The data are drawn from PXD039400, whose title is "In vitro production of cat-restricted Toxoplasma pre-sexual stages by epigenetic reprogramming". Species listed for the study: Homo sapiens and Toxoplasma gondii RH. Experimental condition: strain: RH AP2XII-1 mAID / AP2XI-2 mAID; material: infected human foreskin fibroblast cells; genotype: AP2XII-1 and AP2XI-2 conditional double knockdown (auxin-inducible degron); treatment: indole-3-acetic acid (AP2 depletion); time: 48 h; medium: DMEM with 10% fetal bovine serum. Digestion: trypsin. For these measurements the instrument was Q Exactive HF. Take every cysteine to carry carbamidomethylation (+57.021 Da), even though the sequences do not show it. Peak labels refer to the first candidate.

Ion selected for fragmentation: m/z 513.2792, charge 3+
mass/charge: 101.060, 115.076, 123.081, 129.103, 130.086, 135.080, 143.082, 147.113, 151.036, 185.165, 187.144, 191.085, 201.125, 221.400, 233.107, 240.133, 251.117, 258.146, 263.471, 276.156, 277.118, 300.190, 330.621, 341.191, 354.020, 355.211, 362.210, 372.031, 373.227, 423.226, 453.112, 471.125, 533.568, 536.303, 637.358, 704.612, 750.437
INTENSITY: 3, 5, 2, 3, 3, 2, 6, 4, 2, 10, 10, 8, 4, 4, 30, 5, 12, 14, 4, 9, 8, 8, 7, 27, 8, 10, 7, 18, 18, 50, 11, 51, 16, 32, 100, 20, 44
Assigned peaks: {"y1": 147.113, "y2": 276.156, "y3": 423.226, "y4": 536.303, "y5": 637.358, "y6": 750.437, "b3": 300.190, "y1-H2O": 129.103, "y1-NH3": 130.086, "y2-H2O": 258.146, "a2": 185.165, "internal-LS": 201.125, "internal-FE": 277.118, "internal-TLF": 362.210}
Plausible peptides:
- VLSMEDLLTLFEK (confidence 99%)
PTMs: none | Calculated monoisotopic mass: 1536.8109 Da | Error: +3.1 ppm | Explained intensity: 51% | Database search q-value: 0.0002 | Precursor neutral mass: 1536.816 Da | Residues whose order the peaks leave open: V1-S3, M4-L7